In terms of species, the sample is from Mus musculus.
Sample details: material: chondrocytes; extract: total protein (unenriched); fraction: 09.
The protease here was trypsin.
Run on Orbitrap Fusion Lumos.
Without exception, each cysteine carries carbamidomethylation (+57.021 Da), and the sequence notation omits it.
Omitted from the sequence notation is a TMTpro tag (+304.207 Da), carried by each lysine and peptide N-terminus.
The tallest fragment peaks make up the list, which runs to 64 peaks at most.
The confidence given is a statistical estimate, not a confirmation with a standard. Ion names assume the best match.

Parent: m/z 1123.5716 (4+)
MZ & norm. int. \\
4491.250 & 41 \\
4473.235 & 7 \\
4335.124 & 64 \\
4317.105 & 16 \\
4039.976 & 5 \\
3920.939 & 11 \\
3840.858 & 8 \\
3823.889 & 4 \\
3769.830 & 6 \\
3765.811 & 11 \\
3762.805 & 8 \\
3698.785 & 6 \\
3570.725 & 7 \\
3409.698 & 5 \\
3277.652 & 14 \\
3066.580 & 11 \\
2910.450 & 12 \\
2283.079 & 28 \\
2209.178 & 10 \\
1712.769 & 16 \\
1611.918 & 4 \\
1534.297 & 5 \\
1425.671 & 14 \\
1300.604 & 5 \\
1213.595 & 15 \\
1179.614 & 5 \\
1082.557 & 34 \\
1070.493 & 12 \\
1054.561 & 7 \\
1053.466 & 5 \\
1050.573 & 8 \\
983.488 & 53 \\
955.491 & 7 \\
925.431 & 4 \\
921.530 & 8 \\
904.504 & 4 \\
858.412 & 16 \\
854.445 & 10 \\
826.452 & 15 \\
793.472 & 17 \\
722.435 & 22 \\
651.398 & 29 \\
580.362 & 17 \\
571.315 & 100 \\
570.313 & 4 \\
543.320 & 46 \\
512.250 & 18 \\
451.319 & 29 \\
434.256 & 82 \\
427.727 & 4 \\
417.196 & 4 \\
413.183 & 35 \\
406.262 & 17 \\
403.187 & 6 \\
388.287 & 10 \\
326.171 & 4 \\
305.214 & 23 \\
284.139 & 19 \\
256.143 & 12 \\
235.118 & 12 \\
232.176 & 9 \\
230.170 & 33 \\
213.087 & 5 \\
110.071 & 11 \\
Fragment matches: 451.319 = y(1) | 580.362 = y(2) | 651.398 = y(3) | 722.435 = y(4) | 793.472 = y(5) | 921.530 = y(6) | 1050.573 = y(7) | 1179.614 = y(8) | 1611.918 = y(9) | 2209.178 = y(14) | 3066.580 = y(20) | 3409.698 = y(23) | 3823.889 = y(26) | 3920.939 = y(27) | 434.256 = b(1) | 571.315 = b(2) | 854.445 = b(4) | 427.727 = b(4)^2 | 983.488 = b(5) | 1082.557 = b(6) | 1213.595 = b(7) | 1425.671 = b(9) | 2283.079 = b(15) | 3570.725 = b(23) | 3698.785 = b(24) | 3769.830 = b(25) | 3840.858 = b(26) | 904.504 = y(6)-17 | 4039.976 = y(28)-18 | 406.262 = a(1) | 543.320 = a(2) | 826.452 = a(4) | 955.491 = a(5) | 1054.561 = a(6) | 4491.250 = parent | 213.087 = internal PD | 235.118 = internal HP | 256.143 = internal PW-28 | 284.139 = internal PW | 326.171 = internal PDL | 413.183 = internal PWE | 512.250 = internal PWEV | 110.071 = immonium H | 305.214 = cleaved tag
Hits:
#1 EHPWEVMPDLYFYRDPEEIEKEEQAAAEK, very strong
Modifications: only the fixed ones
Elemental formula: C185[13C]21H307N41[15N]6O62S
Bond coverage: 18 of 28
Protein's organism: Mus musculus
Order taken from the database: P8-D9, L10-D15, P16-E20